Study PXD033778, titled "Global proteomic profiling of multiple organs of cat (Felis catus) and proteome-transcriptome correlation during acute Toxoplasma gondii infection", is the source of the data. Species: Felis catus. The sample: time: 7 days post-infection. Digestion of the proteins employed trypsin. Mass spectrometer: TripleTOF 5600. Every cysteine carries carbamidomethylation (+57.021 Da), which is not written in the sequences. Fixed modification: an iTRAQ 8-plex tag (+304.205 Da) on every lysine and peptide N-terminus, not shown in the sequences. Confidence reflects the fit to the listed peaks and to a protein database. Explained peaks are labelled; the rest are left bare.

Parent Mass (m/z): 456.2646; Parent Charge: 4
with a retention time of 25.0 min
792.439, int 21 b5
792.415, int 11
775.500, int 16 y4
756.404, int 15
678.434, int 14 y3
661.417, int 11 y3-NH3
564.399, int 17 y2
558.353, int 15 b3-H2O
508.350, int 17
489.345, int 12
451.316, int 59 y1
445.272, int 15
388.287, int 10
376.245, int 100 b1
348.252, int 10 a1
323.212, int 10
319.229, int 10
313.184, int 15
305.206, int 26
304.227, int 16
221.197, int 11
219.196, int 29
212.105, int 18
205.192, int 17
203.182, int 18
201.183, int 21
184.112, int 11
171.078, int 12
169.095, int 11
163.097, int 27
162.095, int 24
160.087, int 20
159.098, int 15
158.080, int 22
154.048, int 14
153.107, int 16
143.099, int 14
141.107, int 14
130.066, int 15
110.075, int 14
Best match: ALSTDPASPNLK (confidence 99%)
Mods: only the fixed ones; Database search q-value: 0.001; Source protein: Talin 1 (TLN1, A0ABI7X3Y4); Species: Felis catus